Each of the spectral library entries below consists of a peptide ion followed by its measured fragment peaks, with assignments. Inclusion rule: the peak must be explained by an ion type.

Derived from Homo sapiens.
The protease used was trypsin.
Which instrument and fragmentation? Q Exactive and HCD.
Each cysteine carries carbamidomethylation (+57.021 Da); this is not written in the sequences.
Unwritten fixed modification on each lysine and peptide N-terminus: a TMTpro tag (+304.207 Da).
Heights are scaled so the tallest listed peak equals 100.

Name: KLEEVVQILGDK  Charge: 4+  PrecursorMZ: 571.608
101.07, 13 (imm. Q)
102.06, 3 (imm. E)
171.11, 3 (LG internal)
228.13, 5 (VQ internal)
305.21, 8 (intact tag)
369.26, 7 (b1^2)
425.80, 9 (b2^2)
451.32, 30 (y1)
490.33, 19 (b3^2)
554.85, 100 (b4^2)
566.35, 13 (y2)
595.38, 2 (b5-H2O^2)
604.38, 93 (b5^2)
623.37, 59 (y3)
653.92, 46 (b6^2)
717.94, 33 (b7^2)
736.45, 16 (y4)
849.54, 3 (y5)
1108.69, 2 (b4)
1306.83, 2 (b6)
ID confidence: 0.99

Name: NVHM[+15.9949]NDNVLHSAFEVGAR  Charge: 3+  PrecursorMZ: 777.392
110.07, 100 (imm. H)
120.08, 11 (imm. F)
175.12, 21 (y1)
225.10, 12 (HS internal)
230.08, 7 (ND internal)
251.15, 8 (LH internal)
277.12, 6 (FE internal)
303.18, 9 (y3)
305.21, 6 (intact tag)
328.20, 15 (b3^2)
391.26, 7 (a1)
401.71, 11 (b4^2)
402.25, 24 (y4)
419.26, 23 (b1)
435.19, 8 (SAFE internal)
487.24, 11 (y9^2)
490.33, 19 (a2)
516.25, 10 (b6^2)
518.32, 48 (b2)
531.29, 7 (y5)
573.27, 16 (b7^2)
622.80, 8 (b8^2)
627.39, 17 (a3)
655.38, 31 (b3)
678.36, 14 (y6)
749.39, 28 (y7)
836.42, 69 (y8)
955.47, 7 (y9-H2O)
956.46, 8 (y17^2)
973.48, 66 (y9)
1086.57, 28 (y10)
1185.63, 7 (y11)
1299.68, 8 (y12)
1300.67, 8 (y12 13C)
1611.79, 6 (y15-CH4SO)
ID confidence: 0.99